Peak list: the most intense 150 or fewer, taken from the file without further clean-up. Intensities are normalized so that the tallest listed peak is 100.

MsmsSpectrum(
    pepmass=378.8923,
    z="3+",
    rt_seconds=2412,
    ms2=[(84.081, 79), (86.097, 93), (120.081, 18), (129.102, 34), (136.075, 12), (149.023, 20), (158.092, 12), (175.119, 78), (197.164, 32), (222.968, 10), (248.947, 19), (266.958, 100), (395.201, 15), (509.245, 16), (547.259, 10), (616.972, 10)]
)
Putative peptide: KILISANGYR (fairly confident, 90%)
Modifications: none
Formula: C51H87N15O14
Monoisotopic mass: 1133.6557 Da
Mass error: -0.5 ppm
Backbone bonds with an ion: 3 of 9
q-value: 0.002
Neutral mass: 1133.655 Da
Order taken from the database: K1-A6, G8-Y9
Identified fragments: {"84.081": "Imm-K-NH3", "86.097": "Imm-L/I", "136.075": "Imm-Y", "158.092": "y1-NH3", "175.119": "y1", "395.201": "y3", "509.245": "y4"}

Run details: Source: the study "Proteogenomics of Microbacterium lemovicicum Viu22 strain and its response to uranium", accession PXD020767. Organism of origin: Microbacterium sp. LEw-1055. Experimental condition: strain: Viu22. Protein digestion was performed with trypsin. These spectra were measured on Q Exactive HF.